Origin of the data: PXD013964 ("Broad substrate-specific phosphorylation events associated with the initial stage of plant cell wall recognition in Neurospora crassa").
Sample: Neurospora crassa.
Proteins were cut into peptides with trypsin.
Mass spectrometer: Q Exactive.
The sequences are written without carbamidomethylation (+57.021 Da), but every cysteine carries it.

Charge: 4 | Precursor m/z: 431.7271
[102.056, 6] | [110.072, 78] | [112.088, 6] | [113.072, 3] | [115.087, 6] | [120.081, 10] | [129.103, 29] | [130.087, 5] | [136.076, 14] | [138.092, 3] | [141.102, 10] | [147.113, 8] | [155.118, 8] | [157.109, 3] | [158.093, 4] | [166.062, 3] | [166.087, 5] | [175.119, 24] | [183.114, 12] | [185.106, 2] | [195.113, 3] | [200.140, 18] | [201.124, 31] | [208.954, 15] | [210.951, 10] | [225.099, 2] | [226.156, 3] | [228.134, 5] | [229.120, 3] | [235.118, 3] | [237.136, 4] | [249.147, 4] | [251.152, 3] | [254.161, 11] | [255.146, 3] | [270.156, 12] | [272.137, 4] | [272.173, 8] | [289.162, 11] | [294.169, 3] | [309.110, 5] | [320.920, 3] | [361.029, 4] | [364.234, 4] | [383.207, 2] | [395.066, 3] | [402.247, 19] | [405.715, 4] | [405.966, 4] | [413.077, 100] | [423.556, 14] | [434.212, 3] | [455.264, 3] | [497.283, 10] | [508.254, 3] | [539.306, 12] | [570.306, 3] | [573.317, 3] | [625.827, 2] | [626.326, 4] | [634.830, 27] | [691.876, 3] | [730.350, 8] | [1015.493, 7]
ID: NLDIPRPSYEHLNR
Estimated probability: 0.99
Modified residues: none | Calculated monoisotopic mass: 1722.8802 Da | Precursor error: -0.5 ppm | Explained intensity: 44% | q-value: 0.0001 | Source protein: Tubulin alpha-A chain (tba-1, P38668) | Protein positions: 217-230 | Measured neutral mass: 1722.879 Da
Labelled peaks:
102.056 immonium E
110.072 immonium H
112.088 immonium R-NH3
136.076 immonium Y
157.109 y1-H2O
158.093 y1-NH3
175.119 y1
200.140 a2
228.134 b2
270.156 y4++
272.137 y2-NH3
289.162 y2
402.247 y3
423.556 y10+++
508.254 y8++
539.306 y4
625.827 y10-H2O++
626.326 y10-H2O++ iso1
634.830 y10++
730.350 PRPSYE internal
1015.493 y8